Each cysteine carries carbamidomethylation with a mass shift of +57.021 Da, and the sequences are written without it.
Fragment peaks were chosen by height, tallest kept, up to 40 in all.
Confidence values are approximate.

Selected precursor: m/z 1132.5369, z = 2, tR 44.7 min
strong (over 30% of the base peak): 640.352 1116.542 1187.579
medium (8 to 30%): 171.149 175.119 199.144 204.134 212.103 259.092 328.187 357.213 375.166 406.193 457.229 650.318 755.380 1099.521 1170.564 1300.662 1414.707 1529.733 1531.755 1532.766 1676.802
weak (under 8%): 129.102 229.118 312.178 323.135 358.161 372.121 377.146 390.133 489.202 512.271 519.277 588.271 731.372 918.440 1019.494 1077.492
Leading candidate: VVEEMFDNIAPTYDTLNHR (0.99)
Mods: none
Explained intensity: 79%
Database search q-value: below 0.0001
Observed mass: 2263.059 Da
Fragment ions:
* 171.149 = a(2)
* 175.119 = y(1)
* 199.144 = b(2)
* 229.118 = VE internal
* 259.092 = EE internal
* 312.178 = y(2)
* 328.187 = b(3)
* 358.161 = VEE internal
* 372.121 = EEM-18 internal
* 377.146 = FDN internal
* 390.133 = EEM internal
* 457.229 = b(4)
* 489.202 = VEEM internal
* 588.271 = b(5)
* 640.352 = y(5)
* 755.380 = y(6)
* 918.440 = y(7)
* 1019.494 = y(8)
* 1077.492 = b(9)
* 1099.521 = y(9)-17
* 1116.542 = y(9)
* 1170.564 = y(10)-17
* 1187.579 = y(10)
* 1300.662 = y(11)
* 1414.707 = y(12)
* 1529.733 = y(13)
* 1676.802 = y(14)
Apparently also in the isolation window: KVEPNYPVEATAAEIMLSDGK, 2+, precursor 1131.57. Ions: y(2) 204.134, b(3) 357.213, y(4) 406.193, y(5) 519.277, y(6) 650.318, b(6) 731.372

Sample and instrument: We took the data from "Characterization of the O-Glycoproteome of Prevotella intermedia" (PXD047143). The material is from Prevotella intermedia ATCC 25611 = DSM 20706. Conditions of this sample: strain: ATCC 25611. The proteins were cleaved with trypsin. Instrument for these spectra: Orbitrap Fusion Lumos.